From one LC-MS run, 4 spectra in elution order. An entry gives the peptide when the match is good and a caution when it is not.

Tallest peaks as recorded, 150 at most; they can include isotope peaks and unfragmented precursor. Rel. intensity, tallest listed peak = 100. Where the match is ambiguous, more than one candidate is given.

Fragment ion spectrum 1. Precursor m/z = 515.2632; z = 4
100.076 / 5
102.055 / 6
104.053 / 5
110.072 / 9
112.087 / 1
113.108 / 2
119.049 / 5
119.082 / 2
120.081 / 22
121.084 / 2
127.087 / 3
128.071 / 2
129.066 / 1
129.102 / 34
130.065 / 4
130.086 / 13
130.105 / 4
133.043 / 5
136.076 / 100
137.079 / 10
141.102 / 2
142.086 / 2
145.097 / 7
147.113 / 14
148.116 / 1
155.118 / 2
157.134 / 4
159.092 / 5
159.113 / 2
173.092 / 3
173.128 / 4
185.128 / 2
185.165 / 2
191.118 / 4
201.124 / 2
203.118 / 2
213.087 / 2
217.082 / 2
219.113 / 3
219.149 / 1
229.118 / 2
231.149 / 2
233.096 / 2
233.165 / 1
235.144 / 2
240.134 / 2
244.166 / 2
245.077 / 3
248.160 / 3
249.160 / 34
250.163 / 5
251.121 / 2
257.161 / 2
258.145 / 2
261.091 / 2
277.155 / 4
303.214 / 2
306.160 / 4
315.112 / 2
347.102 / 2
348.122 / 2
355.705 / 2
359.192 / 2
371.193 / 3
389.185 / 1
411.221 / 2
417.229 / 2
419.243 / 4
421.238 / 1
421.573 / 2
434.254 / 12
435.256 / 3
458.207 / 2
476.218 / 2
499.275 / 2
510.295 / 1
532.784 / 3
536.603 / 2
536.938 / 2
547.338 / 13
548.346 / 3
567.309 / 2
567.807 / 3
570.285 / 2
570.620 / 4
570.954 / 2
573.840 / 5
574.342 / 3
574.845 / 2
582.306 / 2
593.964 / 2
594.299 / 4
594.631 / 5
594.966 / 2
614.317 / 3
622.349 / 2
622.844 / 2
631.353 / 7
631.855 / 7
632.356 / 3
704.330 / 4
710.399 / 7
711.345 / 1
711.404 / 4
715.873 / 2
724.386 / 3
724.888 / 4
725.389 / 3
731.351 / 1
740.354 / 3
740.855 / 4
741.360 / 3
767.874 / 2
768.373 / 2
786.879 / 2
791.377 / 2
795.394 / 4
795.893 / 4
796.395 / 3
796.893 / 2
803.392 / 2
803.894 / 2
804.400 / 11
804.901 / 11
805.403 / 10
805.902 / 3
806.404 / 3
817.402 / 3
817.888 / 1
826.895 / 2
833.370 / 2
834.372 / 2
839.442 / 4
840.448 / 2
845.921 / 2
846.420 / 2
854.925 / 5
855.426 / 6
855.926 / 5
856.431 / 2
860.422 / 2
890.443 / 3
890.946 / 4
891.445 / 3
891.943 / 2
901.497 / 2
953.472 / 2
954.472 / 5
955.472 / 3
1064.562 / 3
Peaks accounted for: 147.11 y1; 248.16 y2; 573.84 y9(2+); 631.35 y10(2+); 421.24 y10(3+); 724.39 y12(2+); 804.40 y13(2+); 536.60 y13(3+); 854.93 y14(2+); 570.29 y14(3+); 890.44 y15(2+); 593.96 y15(3+); 277.16 b2; 129.10 y1-H2O; 130.09 y1-NH3; 159.09 y3-H2O(2+); 622.35 y10-H2O(2+); 622.84 y10-NH3(2+); 715.87 y12-NH3(2+); 795.39 y13-H2O(2+); 845.92 y14-H2O(2+); 249.16 a2; 145.10 int(AT-CO); 157.13 int(LA-CO); 173.09 int(AT); 173.13 int(TV-CO); 185.13 int(LA); 201.12 int(TV); 347.10 int(C[+57.0215]AD); 112.09 imm. R-NH3; 133.04 imm. C(cam); 136.08 imm. Y; 130.11 y1-H2O M+1; 137.08 imm. Y M+1; 148.12 y1 M+1; 250.16 a2 M+1; 421.57 y10(3+) M+1; 536.94 y13(3+) M+1; 570.62 y14(3+) M+1; 570.95 y14(3+) M+2; 574.34 y9(2+) M+1; 574.85 y9(2+) M+2; 594.30 y15(3+) M+1; 594.63 y15(3+) M+2; 594.97 y15(3+) M+3; 631.86 y10(2+) M+1; 632.36 y10(2+) M+2; 724.89 y12(2+) M+1; 725.39 y12(2+) M+2; 795.89 y13-H2O(2+) M+1; 796.40 y13-H2O(2+) M+2; 796.89 y13-H2O(2+) M+3; 804.90 y13(2+) M+1; 805.40 y13(2+) M+2; 805.90 y13(2+) M+3; 846.42 y14-H2O(2+) M+1; 855.43 y14(2+) M+1; 855.93 y14(2+) M+2; 856.43 y14(2+) M+3; 890.95 y15(2+) M+1; 891.45 y15(2+) M+2; 891.94 y15(2+) M+3
Candidate peptides:
1) YLATC[+57.0215]ADDRTVRIWSTK picked at isotope +2 (prob. 99%)

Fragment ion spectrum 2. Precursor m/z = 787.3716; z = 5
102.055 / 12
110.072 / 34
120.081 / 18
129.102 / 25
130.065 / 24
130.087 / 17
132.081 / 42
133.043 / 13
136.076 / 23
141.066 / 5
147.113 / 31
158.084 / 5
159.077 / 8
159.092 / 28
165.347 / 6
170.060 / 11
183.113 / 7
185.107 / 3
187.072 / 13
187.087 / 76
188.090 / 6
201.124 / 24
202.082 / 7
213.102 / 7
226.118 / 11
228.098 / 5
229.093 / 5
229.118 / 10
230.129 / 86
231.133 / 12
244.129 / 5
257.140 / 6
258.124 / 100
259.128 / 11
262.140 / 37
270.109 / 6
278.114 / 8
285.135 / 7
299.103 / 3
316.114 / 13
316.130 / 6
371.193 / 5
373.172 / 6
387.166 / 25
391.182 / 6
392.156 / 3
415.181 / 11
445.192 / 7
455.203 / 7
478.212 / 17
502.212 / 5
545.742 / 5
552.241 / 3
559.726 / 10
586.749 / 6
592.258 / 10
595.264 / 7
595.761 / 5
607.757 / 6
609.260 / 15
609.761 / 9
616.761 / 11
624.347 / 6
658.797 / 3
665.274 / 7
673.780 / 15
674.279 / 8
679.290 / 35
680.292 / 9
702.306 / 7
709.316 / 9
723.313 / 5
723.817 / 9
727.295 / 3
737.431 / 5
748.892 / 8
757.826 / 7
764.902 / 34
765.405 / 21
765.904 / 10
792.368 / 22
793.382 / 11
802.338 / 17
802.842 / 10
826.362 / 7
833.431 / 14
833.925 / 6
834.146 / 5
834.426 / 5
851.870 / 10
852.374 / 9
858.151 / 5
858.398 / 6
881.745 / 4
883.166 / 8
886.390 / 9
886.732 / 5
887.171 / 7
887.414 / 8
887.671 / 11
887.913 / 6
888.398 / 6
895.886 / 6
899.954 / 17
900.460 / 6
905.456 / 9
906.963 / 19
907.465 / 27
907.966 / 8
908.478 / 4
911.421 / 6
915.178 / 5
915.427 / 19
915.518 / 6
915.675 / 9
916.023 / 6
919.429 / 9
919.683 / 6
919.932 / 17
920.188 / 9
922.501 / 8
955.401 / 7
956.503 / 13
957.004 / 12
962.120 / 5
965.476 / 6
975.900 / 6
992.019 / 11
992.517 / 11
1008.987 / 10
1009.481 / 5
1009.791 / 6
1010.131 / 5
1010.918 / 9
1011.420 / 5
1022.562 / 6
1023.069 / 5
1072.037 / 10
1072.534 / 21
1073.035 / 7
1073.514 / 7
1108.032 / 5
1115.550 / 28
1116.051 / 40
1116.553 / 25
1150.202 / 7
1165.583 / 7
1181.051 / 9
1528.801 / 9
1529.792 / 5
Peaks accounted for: 147.11 y1; 262.14 y2; 391.18 y3; 478.21 y4; 592.26 y5; 679.29 y6; 792.37 y7; 905.46 y8; 1528.80 y13; 764.90 y13(2+); 833.43 y14(2+); 906.96 y15(2+); 956.50 y16(2+); 992.02 y17(2+); 1072.04 y18(2+); 1115.55 y19(2+); 258.12 b2; 387.17 b3; 702.31 b6; 802.34 b13(2+); 851.87 b14(2+); 1010.92 b17(2+); 1009.79 b25(3+); 129.10 y1-H2O; 130.09 y1-NH3; 244.13 y2-H2O; 373.17 y3-H2O; 187.09 y3-H2O(2+); 230.13 a2; 183.11 int(LS-H2O); 201.12 int(LS); 202.08 int(SN); 229.09 int(NN); 229.12 int(EV); 257.14 int(FH-CO); 278.11 int(YN); 285.14 int(FH); 316.13 int(WE); 371.19 int(QEL); 392.16 int(YNN); 445.19 int(EVDT); 624.35 int(PRQEL); 737.43 int(PRQELI); 102.06 imm. E; 110.07 imm. H; 120.08 imm. F; 133.04 imm. C(cam); 136.08 imm. Y; 159.09 imm. W; 231.13 a2 M+1; 259.13 b2 M+1; 680.29 y6 M+1; 765.41 y13(2+) M+1; 765.90 y13(2+) M+2; 802.84 b13(2+) M+1; 852.37 b14(2+) M+1; 907.47 y15(2+) M+1; 907.97 y15(2+) M+2; 957.00 y16(2+) M+1; 992.52 y17(2+) M+1; 1010.13 b25(3+) M+1; 1011.42 b17(2+) M+1; 1072.53 y18(2+) M+1; 1073.04 y18(2+) M+2; 1116.05 y19(2+) M+1; 1116.55 y19(2+) M+2; 1529.79 y13 M+1
Candidate peptides:
1) AWEVDTC[+57.0215]RGHYNNVSC[+57.0215]AVFHPRQELILSNSEDK picked at isotope +1 (prob. 99%)

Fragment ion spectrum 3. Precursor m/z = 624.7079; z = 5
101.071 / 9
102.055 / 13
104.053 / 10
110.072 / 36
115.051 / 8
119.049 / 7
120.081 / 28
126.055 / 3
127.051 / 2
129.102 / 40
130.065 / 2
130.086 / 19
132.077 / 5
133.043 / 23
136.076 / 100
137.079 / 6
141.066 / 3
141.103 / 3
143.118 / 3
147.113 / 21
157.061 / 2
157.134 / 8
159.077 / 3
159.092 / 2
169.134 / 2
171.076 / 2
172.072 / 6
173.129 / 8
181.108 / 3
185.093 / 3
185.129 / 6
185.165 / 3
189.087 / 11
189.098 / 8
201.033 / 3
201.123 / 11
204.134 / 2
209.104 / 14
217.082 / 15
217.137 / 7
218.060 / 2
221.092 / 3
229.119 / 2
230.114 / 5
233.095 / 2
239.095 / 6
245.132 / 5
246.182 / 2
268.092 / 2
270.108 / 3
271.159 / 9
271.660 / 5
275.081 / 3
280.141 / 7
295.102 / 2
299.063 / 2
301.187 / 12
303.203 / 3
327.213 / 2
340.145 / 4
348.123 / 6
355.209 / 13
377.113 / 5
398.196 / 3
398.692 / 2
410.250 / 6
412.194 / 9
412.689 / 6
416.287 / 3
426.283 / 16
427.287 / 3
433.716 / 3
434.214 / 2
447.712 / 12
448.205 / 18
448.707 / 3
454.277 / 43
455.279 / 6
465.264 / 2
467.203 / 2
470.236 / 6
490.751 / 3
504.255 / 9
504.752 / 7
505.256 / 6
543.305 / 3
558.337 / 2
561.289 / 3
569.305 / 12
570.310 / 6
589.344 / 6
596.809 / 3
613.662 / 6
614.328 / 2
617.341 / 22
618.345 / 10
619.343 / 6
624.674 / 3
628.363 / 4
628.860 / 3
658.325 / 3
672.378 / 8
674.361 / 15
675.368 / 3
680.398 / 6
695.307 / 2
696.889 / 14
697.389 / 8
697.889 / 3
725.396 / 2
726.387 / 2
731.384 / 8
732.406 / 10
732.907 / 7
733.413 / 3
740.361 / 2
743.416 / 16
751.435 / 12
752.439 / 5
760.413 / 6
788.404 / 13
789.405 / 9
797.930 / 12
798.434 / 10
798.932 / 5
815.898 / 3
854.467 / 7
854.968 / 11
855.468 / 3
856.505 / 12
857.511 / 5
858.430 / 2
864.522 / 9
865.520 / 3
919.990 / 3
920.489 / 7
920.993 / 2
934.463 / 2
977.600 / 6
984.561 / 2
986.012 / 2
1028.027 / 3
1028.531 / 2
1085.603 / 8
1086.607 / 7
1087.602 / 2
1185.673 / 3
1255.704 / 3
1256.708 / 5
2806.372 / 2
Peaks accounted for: 147.11 y1; 204.13 y2; 301.19 y3; 558.34 y5; 672.38 y6; 743.42 y7; 856.51 y8; 984.56 y9; 1085.60 y10; 543.31 y10(2+); 1255.70 y12; 628.36 y12(2+); 696.89 y13(2+); 732.41 y14(2+); 797.93 y15(2+); 854.47 y16(2+); 919.99 y17(2+); 613.66 y17(3+); 1028.03 y19(2+); 470.24 b4; 569.31 b5; 129.10 y1-H2O; 130.09 y1-NH3; 271.16 y5-NH3(2+); 726.39 y7-NH3; 185.09 a2; 172.07 int(GGG); 275.08 int(GGC[+57.0215]); 280.14 int(AHA); 340.15 int(MAH); 348.12 int(SEM); 355.21 int(PRT); 377.11 int(C[+57.0215]SE); 454.28 int(PRTV); 617.34 int(PRTVY); 674.36 int(PRTVYG); 101.07 imm. Q; 102.06 imm. E; 104.05 imm. M; 110.07 imm. H; 133.04 imm. C(cam); 136.08 imm. Y; 137.08 imm. Y M+1; 271.66 y5-NH3(2+) M+1; 455.28 int(PRTV) M+1; 570.31 b5 M+1; 618.35 int(PRTVY) M+1; 619.34 int(PRTVY) M+2; 628.86 y12(2+) M+1; 675.37 int(PRTVYG) M+1; 697.39 y13(2+) M+1; 697.89 y13(2+) M+2; 732.91 y14(2+) M+1; 733.41 y14(2+) M+2; 798.43 y15(2+) M+1; 798.93 y15(2+) M+2; 854.97 y16(2+) M+1; 855.47 y16(2+) M+2; 857.51 y8 M+1; 920.49 y17(2+) M+1; 920.99 y17(2+) M+2; 1028.53 y19(2+) M+1; 1086.61 y10 M+1; 1087.60 y10 M+2; 1256.71 y12 M+1
Candidate peptides:
1) DPRTVYGGGC[+57.0215]SEMLMAHAVTQLANRTPGK picked at isotope +2 (prob. 99%)

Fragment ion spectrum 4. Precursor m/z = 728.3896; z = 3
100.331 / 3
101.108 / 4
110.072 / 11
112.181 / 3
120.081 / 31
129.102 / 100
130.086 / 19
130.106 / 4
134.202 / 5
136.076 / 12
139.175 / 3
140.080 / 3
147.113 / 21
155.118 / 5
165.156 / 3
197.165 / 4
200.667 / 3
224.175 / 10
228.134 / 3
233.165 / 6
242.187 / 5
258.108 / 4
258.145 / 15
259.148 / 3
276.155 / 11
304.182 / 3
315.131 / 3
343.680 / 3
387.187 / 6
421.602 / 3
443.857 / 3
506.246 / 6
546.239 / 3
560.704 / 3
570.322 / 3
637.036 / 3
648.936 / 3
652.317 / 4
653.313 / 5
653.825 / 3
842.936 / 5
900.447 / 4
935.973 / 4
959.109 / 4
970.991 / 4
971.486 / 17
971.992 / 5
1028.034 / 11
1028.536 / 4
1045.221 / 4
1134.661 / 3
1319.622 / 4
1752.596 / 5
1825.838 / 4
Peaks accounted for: 147.11 y1; 276.16 y2; 506.25 y4; 653.31 y5; 842.94 y15(2+); 900.45 y16(2+); 935.97 y17(2+); 971.49 y18(2+); 1028.03 y19(2+); 242.19 b2; 570.32 b6; 129.10 y1-H2O; 130.09 y1-NH3; 258.15 y2-H2O; 387.19 y3-H2O; 224.18 b2-H2O; 101.11 a1; 258.11 int(AAD); 315.13 int(ADAG); 120.08 imm. F; 130.11 y1-H2O M+1; 259.15 y2-H2O M+1; 971.99 y18(2+) M+1; 1028.54 y19(2+) M+1
Candidate peptides:
1) KLAADAGTFLSRAVQ[+0.9840]FTEEK (prob. 75%)
2) KLAADAGTFLSRAVQFTEEK picked at isotope +1 (prob. 15%)

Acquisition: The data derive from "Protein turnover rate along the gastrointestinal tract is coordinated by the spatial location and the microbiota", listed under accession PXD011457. Sampled organism(s): Mus musculus. Sample conditions: fraction: SAX fraction pH 3. Proteins were subjected to digestion with trypsin. Fragmented using HCD.